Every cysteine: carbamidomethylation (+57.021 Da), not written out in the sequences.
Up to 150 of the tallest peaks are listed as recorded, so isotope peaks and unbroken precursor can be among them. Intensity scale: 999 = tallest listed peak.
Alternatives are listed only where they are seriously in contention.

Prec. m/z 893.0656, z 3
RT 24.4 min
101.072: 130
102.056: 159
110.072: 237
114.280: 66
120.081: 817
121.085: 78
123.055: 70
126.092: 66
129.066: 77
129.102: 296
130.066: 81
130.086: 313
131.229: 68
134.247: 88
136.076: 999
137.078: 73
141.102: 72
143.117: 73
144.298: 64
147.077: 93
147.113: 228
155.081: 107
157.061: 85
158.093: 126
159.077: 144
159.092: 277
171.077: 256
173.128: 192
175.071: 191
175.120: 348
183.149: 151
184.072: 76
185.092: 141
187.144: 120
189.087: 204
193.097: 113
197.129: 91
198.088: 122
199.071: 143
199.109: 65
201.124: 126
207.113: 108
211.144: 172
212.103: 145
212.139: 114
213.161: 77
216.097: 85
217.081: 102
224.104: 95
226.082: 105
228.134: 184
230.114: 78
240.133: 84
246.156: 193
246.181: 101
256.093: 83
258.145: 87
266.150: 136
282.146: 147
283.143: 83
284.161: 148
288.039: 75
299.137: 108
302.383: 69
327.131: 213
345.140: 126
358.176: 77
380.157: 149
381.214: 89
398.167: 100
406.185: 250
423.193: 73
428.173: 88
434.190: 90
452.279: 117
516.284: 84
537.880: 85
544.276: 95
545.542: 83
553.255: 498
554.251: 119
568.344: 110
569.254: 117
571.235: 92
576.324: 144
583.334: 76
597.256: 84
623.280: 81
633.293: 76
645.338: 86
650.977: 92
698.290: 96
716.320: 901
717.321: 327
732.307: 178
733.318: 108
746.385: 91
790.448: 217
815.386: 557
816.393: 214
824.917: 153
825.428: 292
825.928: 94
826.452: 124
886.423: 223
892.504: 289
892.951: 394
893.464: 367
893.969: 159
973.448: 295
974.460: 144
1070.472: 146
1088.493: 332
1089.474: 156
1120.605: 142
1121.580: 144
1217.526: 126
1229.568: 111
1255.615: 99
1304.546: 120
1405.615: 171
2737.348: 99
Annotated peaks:
- y1 +R, 175.12
- y2 +A, 246.16
- y3 +C, 406.19
- y4 +F, 553.26
- y5 +Y, 716.32
- y6 +V, 815.39
- y7 +A, 886.42
- y8 +S, 973.45
- y9 +D, 1088.49
- y10 +E, 1217.53
- y11 +S, 1304.55
- y12 +T, 1405.62
- b2 +SS, 175.07
- b5 +STA, 434.19
- b6 +Y, 597.26
- y1-NH3, 158.09
- y9-H2O, 1070.47
- b2-H2O, 157.06
- b4-H2O, 345.14
- a2, 147.08
- a6, 569.25
- int(SAV-H2O), 240.13
- int(SAV), 258.15
- Q immonium, 101.07
- E immonium, 102.06
- F immonium, 120.08
- Y immonium, 136.08
- F immonium 13C, 121.09
- Y immonium 13C, 137.08
- y5 13C, 717.32
- y6 13C, 816.39
- y8 13C, 974.46
Likeliest peptide: SSSTAYM(+15.99)QLSSLTSEDSAVYFCAR - very strong, 99%
Monoisotopic mass: 2676.1683 Da; Share of listed intensity explained: 41%; Bonds covered: 15 of 23; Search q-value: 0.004

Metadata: Cleavage enzyme: trypsin. MS instrument: Q Exactive HF | fragmentation: HCD.